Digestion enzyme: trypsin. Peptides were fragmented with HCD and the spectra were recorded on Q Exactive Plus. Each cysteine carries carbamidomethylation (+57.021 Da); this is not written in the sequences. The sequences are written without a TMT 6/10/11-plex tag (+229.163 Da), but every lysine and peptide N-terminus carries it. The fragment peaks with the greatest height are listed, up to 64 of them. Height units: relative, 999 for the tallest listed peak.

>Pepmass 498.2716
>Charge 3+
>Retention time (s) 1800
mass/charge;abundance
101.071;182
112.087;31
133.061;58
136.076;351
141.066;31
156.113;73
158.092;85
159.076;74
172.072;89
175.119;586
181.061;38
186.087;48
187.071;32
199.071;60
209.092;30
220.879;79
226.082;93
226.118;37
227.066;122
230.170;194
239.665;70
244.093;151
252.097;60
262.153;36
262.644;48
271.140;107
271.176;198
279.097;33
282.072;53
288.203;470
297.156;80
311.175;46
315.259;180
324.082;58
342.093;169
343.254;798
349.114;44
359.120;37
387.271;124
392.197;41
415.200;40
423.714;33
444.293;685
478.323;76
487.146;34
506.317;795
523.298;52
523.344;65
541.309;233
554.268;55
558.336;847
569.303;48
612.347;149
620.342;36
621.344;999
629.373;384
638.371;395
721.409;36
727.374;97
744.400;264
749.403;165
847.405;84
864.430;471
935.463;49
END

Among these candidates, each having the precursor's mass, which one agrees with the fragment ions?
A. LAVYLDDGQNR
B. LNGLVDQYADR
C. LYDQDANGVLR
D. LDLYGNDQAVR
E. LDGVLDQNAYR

C; LYDQDANGVLR.

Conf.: high, 99%
Peaks accounted for: {"y1": 175.119, "y2": 288.203, "y3": 387.271, "y4": 444.293, "y5": 558.336, "y6": 629.373, "y7": 744.400, "b1": 343.254, "b2": 506.317, "b3": 621.344, "b4": 749.403, "b5": 864.430, "b6": 935.463, "y1-17": 158.092, "y2-17": 271.176, "y5-17": 541.309, "y6-17": 612.347, "y7-17": 727.374, "b5-17": 847.405, "a1": 315.259, "a2": 478.323, "a4": 721.409, "internal DA-28": 159.076, "internal NG": 172.072, "internal AN": 186.087, "internal DA": 187.071, "internal DQ": 244.093, "internal NGV": 271.140, "internal YD": 279.097, "internal DQD": 359.120, "Imm-Q": 101.071, "Imm-R-17": 112.087, "Imm-Y": 136.076, "cleaved tag": 230.170}